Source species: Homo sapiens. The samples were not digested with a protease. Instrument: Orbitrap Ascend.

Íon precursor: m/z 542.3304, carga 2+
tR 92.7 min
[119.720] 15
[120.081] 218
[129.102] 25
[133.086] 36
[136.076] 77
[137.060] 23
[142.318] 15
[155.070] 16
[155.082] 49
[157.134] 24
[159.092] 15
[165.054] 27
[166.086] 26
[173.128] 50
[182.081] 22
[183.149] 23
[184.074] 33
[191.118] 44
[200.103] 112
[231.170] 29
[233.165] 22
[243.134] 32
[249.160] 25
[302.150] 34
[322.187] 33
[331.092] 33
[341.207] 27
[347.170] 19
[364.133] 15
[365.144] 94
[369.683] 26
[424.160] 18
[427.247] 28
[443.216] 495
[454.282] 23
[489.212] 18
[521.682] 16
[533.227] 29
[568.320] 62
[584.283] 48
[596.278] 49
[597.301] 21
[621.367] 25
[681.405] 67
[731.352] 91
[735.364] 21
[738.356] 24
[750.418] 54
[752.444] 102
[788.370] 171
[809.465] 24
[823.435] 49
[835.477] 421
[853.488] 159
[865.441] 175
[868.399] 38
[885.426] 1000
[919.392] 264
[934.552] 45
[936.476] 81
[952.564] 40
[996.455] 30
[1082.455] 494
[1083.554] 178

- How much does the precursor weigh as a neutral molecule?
  A neutral mass of 1082.646 Da follows from (m/z − 1.00728) × 2.

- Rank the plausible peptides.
  RPSLNIATVL [0.99]

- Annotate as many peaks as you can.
  231.170 = y2+; 341.207 = b6++; 427.247 = b8++; 454.282 = b4+; 568.320 = b5+; 681.405 = b6+; 752.444 = b7+; 835.477 = b8-H2O+; 853.488 = b8+; 934.552 = b9-H2O+; 952.564 = b9+